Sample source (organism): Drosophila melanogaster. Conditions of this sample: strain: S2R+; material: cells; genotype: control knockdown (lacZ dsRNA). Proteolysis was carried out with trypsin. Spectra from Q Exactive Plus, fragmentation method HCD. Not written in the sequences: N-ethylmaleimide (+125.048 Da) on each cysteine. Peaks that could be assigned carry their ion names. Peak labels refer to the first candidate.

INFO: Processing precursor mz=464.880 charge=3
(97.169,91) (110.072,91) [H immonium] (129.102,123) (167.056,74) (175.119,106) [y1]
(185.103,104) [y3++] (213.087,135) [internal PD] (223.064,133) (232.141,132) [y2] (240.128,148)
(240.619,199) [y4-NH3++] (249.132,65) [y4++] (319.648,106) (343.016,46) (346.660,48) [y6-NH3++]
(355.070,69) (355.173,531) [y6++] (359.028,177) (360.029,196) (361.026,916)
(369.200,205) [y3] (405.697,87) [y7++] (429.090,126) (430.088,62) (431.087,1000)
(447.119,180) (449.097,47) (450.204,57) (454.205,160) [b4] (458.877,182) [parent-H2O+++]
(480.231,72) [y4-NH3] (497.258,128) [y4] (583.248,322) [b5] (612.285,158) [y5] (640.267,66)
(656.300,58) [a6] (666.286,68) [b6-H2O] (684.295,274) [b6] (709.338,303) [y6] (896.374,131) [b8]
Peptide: [Gln->pyro-Glu]-QRADETPDQHGR
Certainty: firm
Mods: cyclisation to pyroglutamate on the N-terminus
Monoisotopic mass: 1391.6178 Da
Matched intensity: 50%
Backbone bonds with an ion: 8 of 11
Protein: Protein transport protein Sec31A (Sec31, A0A0B4LEZ1)
Position in protein: 435-446
Protein's organism: Drosophila melanogaster
Precursor neutral mass: 1391.618 Da